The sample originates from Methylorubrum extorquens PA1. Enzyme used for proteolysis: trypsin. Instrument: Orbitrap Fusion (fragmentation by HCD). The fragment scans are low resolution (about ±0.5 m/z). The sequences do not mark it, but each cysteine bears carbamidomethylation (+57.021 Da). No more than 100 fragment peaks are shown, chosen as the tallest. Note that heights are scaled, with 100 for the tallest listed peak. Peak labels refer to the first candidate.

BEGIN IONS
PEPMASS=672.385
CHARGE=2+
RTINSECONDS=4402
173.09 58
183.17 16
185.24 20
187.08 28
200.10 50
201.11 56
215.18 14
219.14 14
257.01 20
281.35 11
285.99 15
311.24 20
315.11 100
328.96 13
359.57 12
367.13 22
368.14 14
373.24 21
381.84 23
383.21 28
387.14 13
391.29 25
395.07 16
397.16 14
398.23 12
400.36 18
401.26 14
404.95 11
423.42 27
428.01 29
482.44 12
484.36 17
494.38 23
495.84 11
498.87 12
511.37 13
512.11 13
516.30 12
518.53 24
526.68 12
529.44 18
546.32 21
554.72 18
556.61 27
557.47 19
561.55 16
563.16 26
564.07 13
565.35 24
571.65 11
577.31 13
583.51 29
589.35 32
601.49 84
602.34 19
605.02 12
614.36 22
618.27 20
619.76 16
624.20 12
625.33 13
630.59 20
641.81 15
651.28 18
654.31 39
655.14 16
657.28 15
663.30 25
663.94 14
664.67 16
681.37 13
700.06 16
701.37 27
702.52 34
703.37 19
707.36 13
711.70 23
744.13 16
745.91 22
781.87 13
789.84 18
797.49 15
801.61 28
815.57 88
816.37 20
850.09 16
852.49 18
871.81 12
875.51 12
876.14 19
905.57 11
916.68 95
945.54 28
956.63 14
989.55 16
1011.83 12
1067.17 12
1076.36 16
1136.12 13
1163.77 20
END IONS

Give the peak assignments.
391.29 [y3] | 601.49 [y5] | 702.52 [y6] | 815.57 [y7] | 916.68 [y8] | 201.11 [b2] | 315.11 [b3] | 529.44 [b5] | 373.24 [y3-H2O] | 183.17 [b2-H2O] | 511.37 [b5-H2O] | 625.33 [b6-NH3] | 173.09 [a2] | 400.36 [a4] | 602.34 [y5 M+1] | 703.37 [y6 M+1]

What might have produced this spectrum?
AENLTLTPIMLK (confidence 99%)

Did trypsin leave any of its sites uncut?
No site was missed.

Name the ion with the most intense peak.
You are looking at b3 at m/z 315.11, which corresponds to the first 3 residues (AEN), charge 1+.

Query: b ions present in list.
b2, b3 and b5.

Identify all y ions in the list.
y3, y5, y6, y7 and y8.